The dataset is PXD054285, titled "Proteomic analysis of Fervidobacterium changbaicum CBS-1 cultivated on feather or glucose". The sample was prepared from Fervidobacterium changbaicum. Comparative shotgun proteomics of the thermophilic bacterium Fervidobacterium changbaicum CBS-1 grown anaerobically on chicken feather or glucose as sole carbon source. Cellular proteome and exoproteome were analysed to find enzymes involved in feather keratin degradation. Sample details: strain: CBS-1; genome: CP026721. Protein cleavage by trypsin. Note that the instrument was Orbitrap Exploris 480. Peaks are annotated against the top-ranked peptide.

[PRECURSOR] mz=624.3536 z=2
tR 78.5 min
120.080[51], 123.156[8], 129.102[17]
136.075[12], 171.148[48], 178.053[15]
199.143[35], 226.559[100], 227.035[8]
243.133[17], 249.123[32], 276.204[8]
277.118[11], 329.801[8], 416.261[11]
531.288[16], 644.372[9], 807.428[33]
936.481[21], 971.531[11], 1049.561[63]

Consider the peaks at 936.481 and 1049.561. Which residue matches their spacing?
The distance between the peaks is 113.080, which fits the residue mass of leucine or isoleucine (L/I), 113.084.

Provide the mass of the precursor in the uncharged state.
Evaluating 2 × (m/z − 1.00728) gives 1246.693 Da.

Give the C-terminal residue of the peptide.
Arginine, written R.

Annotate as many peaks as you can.
- 416.26: y3 +QLR
- 531.29: y4 +D
- 644.37: y5 +L
- 807.43: y6 +Y
- 936.48: y7 +E
- 1049.56: y8 +L
- 199.14: b2 +VV
- 171.15: a2
- 243.13: LE internal
- 136.08: immonium Y

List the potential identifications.
VVLEYLDQLR
Match confidence: 99%
Other contenders: none

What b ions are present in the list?
b2.